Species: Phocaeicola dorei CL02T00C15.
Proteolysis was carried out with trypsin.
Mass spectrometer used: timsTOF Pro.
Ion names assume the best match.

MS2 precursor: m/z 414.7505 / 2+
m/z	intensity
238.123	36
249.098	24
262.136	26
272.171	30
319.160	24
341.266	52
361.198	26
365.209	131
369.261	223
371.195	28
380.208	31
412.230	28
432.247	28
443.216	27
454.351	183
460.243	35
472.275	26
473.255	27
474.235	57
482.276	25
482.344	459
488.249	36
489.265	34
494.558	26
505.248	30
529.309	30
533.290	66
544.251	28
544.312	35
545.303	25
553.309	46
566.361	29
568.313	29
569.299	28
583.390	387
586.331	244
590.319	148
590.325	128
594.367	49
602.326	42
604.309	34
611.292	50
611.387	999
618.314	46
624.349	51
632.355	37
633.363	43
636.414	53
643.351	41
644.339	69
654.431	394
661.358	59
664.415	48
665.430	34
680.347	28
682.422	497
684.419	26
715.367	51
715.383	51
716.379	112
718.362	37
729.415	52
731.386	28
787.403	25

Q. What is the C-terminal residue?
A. Q (glutamine).

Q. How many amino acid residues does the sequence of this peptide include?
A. Peptide length = 7 residues.

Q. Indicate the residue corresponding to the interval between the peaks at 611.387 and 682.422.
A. They sit 71.035 apart, and that matches alanine (A) (residue mass 71.037).

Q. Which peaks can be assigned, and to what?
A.
mz,ion
460.243,y4
369.261,b3
482.344,b4
611.387,b5
682.422,b6
443.216,y4-NH3
594.367,b5-NH3
664.415,b6-H2O
341.266,a3
454.351,a4
583.390,a5
654.431,a6

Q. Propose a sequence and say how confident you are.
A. RVIIEAQ
Confidence: probable, 85%
Other candidates: something unlisted (unlikely, 15%)